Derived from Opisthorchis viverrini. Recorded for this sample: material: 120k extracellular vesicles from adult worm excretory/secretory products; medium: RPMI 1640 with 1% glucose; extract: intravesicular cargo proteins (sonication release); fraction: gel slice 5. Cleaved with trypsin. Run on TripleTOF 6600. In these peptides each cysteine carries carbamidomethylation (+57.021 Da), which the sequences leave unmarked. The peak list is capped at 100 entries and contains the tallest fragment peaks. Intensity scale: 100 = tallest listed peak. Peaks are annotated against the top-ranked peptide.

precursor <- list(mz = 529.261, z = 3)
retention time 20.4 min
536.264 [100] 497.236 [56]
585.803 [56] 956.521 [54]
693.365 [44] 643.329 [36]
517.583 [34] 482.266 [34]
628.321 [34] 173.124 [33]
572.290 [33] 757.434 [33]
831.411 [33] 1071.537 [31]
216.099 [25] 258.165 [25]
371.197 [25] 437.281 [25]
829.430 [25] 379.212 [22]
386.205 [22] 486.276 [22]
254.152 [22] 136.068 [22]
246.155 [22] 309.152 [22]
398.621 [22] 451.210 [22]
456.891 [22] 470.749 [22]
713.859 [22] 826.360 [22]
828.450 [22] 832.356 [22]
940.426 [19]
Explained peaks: [(246.16, "y2 +AR"), (482.27, "y4 +HV"), (757.43, "y6 +FQ"), (379.21, "y6++"), (828.45, "y7 +A"), (956.52, "y8 +Q"), (1071.54, "y9 +D"), (536.26, "y9++"), (585.80, "y10++ +V"), (693.37, "y12++ +TN"), (497.24, "b5-H2O"), (216.10, "internal TN"), (386.21, "internal ATNV")]
Proposed sequence: EATNVDQAFQHVAR
Conf.: 99%
Also possible: -
Calculated mass: 1584.7645 Da
Observed mass: 1584.761 Da
Residues whose order the peaks leave open: E1-A2, T3-N4, F9-Q10, H11-V12, A13-R14